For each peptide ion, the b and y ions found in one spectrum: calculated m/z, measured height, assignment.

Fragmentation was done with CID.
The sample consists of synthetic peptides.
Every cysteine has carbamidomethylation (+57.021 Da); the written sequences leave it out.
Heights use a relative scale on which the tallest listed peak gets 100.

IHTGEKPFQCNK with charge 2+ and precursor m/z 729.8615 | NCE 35
251.150[68.0] <b2>
261.156[6.0] <y2>
352.198[20.0] <b3>
421.186[16.0] <y3>
538.262[30.0] <b5>
549.245[4.0] <y4>
554.266[4.0] <y9(2+)>
604.790[62.0] <y10(2+)>
656.809[42.0] <b11(2+)>
666.357[46.0] <b6>
673.320[58.0] <y11(2+)>
696.313[10.0] <y5>
793.366[96.0] <y6>
910.478[12.0] <b8>
921.461[46.0] <y7>
1038.537[16.0] <b9>
1050.504[6.0] <y8>
1107.525[50.0] <y9>
1198.567[10.0] <b10>
1208.573[100.0] <y10>

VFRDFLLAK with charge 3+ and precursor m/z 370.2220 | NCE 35
147.113[3.0] <y1>
166.121[3.0] <y3(2+)>
218.150[6.0] <y2>
222.663[3.0] <y4(2+)>
247.144[2.0] <b2>
259.640[5.0] <b4(2+)>
296.197[1.0] <y5(2+)>
331.234[40.0] <y3>
333.174[5.0] <b5(2+)>
389.716[9.0] <b6(2+)>
403.245[1.0] <b3>
431.761[32.0] <y7(2+)>
444.318[9.0] <y4>
446.258[2.0] <b7(2+)>
505.295[100.0] <y8(2+)>
518.272[2.0] <b4>
591.386[2.0] <y5>
665.341[6.0] <b5>
778.425[3.0] <b6>

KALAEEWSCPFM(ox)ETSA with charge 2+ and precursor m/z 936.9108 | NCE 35
384.261[3.0] <b4>
407.177[3.0] <y4>
513.303[6.0] <b5>
554.213[3.0] <y5>
642.346[11.0] <b6>
660.308[2.0] <b11(2+)>
701.281[8.0] <y6>
733.826[14.0] <b12(2+)>
798.334[62.0] <y7>
828.425[41.0] <b7>
848.871[27.0] <b14(2+)>
892.387[100.0] <b15(2+)>
915.457[25.0] <b8>
958.365[15.0] <y8>
1045.396[13.0] <y9>
1075.488[56.0] <b9>
1172.541[2.0] <b10>
1231.476[11.0] <y10>
1319.609[11.0] <b11>
1360.518[5.0] <y11>
1466.644[10.0] <b12>
1489.561[3.0] <y12>
1560.598[3.0] <y13>
1595.687[4.0] <b13>

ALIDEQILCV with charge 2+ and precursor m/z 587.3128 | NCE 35
185.128[3.0] <b2>
278.117[75.0] <y2>
298.213[8.0] <b3>
391.201[59.0] <y3>
413.239[12.0] <b4>
504.285[61.0] <y4>
542.282[43.0] <b5>
632.344[39.0] <y5>
670.341[75.0] <b6>
761.386[7.0] <y6>
783.425[82.0] <b7>
876.413[16.0] <y7>
896.509[100.0] <b8>
989.497[2.0] <y8>
1056.539[37.0] <b9>

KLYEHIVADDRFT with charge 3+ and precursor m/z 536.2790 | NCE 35
242.186[2.0] <b2>
267.134[1.0] <y2>
336.179[23.0] <b5(2+)>
362.667[1.0] <y6(2+)>
392.721[47.0] <b6(2+)>
405.250[1.0] <b3>
412.201[8.0] <y7(2+)>
423.235[10.0] <y3>
442.255[33.0] <b7(2+)>
468.743[5.0] <y8(2+)>
477.774[17.0] <b8(2+)>
538.262[8.0] <y4>
592.801[6.0] <b10(2+)>
601.794[3.0] <y10(2+)>
653.289[34.0] <y5>
671.351[75.0] <b5>
683.325[20.0] <y11(2+)>
724.326[100.0] <y6>
739.867[44.0] <y12(2+)>
744.386[9.0] <b12(2+)>
784.435[15.0] <b6>
823.394[87.0] <y7>
936.479[7.0] <y8>

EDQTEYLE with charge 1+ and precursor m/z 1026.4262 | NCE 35
373.135[2.0] <b3>
424.208[2.0] <y3>
474.183[2.0] <b4>
553.250[2.0] <y4>
603.226[15.0] <b5>
654.298[3.0] <y5>
766.289[50.0] <b6>
782.357[3.0] <y6>
879.373[100.0] <b7>

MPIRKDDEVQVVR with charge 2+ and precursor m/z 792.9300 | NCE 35
342.185[4.0] <b3>
373.256[2.0] <y3>
498.286[10.0] <b4>
501.314[3.0] <y4>
542.776[1.0] <b9(2+)>
600.383[23.0] <y5>
606.806[5.0] <b10(2+)>
622.341[9.0] <y10(2+)>
626.381[9.0] <b5>
656.340[6.0] <b11(2+)>
678.883[6.0] <y11(2+)>
705.874[5.0] <b12(2+)>
727.410[3.0] <y12(2+)>
729.425[100.0] <y6>
741.408[41.0] <b6>
844.452[46.0] <y7>
856.435[94.0] <b7>
959.479[14.0] <y8>
985.477[15.0] <b8>
1084.546[5.0] <b9>
1087.574[20.0] <y9>
1212.604[4.0] <b10>
1311.673[4.0] <b11>
1410.741[13.0] <b12>

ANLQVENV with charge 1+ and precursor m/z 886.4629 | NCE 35
299.171[6.0] <b3>
361.172[2.0] <y3>
427.230[46.0] <b4>
460.240[13.0] <y4>
526.298[57.0] <b5>
588.299[15.0] <y5>
655.341[61.0] <b6>
701.383[21.0] <y6>
769.384[100.0] <b7>
815.426[2.0] <y7>

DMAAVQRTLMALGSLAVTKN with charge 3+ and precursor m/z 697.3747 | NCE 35
362.203[1.0] <y3>
461.272[1.0] <y4>
493.758[1.0] <b9(2+)>
532.309[2.0] <y5>
559.278[4.0] <b10(2+)>
594.797[6.0] <b11(2+)>
609.350[3.0] <y12(2+)>
645.393[1.0] <y6>
651.339[29.0] <b12(2+)>
659.874[2.0] <y13(2+)>
679.850[8.0] <b13(2+)>
723.366[4.0] <b14(2+)>
779.908[4.0] <b15(2+)>
789.446[3.0] <y8>
815.426[9.0] <b16(2+)>
851.488[1.0] <y16(2+)>
864.960[14.0] <b17(2+)>
915.484[23.0] <b18(2+)>
979.532[100.0] <b19(2+)>
986.509[1.0] <b9>
1301.670[2.0] <b12>

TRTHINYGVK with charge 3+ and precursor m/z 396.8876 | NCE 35
129.582[10.5] <b2(2+)>
147.113[10.5] <y1>
248.635[17.5] <b4(2+)>
303.203[5.3] <y3>
305.177[12.3] <b5(2+)>
347.200[21.1] <y6(2+)>
362.198[26.3] <b6(2+)>
415.730[3.5] <y7(2+)>
443.730[14.0] <b7(2+)>
466.266[24.6] <y4>
472.241[100.0] <b8(2+)>
496.263[79.0] <b4>
521.775[38.6] <b9(2+)>
580.309[50.9] <y5>
609.347[5.3] <b5>
693.393[14.0] <y6>
723.390[3.5] <b6>
943.474[3.5] <b8>

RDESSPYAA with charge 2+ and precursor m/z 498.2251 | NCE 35
161.092[2.0] <y2>
418.183[6.0] <b7(2+)>
421.208[10.0] <y4>
453.701[100.0] <b8(2+)>
575.242[10.0] <b5>
835.358[15.0] <b7>
906.395[2.0] <b8>

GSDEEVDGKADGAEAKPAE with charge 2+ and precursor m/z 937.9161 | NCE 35
316.150[36.0] <y3>
389.130[2.0] <b4>
444.245[15.0] <y4>
479.727[1.0] <y10(2+)>
515.282[22.0] <y5>
518.173[8.0] <b5>
572.286[7.0] <y12(2+)>
580.739[3.0] <b12(2+)>
617.241[12.0] <b6>
629.799[4.0] <y13(2+)>
644.325[9.0] <y6>
679.333[6.0] <y14(2+)>
680.779[2.0] <b14(2+)>
715.362[5.0] <y7>
716.297[4.0] <b15(2+)>
732.268[19.0] <b7>
743.855[15.0] <y15(2+)>
772.384[48.0] <y8>
780.345[4.0] <b16(2+)>
789.290[4.0] <b8>
808.376[24.0] <y16(2+)>
828.871[25.0] <b17(2+)>
864.390[17.0] <b18(2+)>
865.889[8.0] <y17(2+)>
887.411[16.0] <y9>
909.405[1.0] <y18(2+)>
917.385[11.0] <b9>
958.448[27.0] <y10>
988.422[20.0] <b10>
1086.543[9.0] <y11>
1103.449[66.0] <b11>
1143.564[71.0] <y12>
1160.470[3.0] <b12>
1231.507[17.0] <b13>
1258.591[35.0] <y13>
1357.659[13.0] <y14>
1360.550[39.0] <b14>
1431.587[44.0] <b15>
1486.702[3.0] <y15>
1559.682[100.0] <b16>